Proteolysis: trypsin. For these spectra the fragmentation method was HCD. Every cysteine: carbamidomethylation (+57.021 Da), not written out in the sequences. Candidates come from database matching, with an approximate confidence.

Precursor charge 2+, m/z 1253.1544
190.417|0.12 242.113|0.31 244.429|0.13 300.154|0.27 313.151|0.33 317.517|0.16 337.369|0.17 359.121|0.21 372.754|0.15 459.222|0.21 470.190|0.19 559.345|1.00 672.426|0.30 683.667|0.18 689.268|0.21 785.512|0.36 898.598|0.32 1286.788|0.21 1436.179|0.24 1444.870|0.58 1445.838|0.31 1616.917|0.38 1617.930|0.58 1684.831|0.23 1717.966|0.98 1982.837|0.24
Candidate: ASTAQDDVTGDGTTSTVLLIGELLK, 90%
Modifications: none; Elemental formula: C106H181N27O42; Calculated monoisotopic mass: 2504.2857 Da; Precursor error: +3.4 ppm; Explained intensity: 75%; Cleavages seen: 10 of 24; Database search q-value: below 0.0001; Observed mass: 2504.294 Da
Peak assignments:
- b3-H2O, 242.113
- internal-IGE, 300.154
- b4-H2O, 313.151
- internal-QDD, 359.121
- b5, 459.222
- y5, 559.345
- y6, 672.426
- b7, 689.268
- y7, 785.512
- y8, 898.598
- y12, 1286.788
- y14, 1444.870
- y16, 1616.917
- y16+i, 1617.930
- y17, 1717.966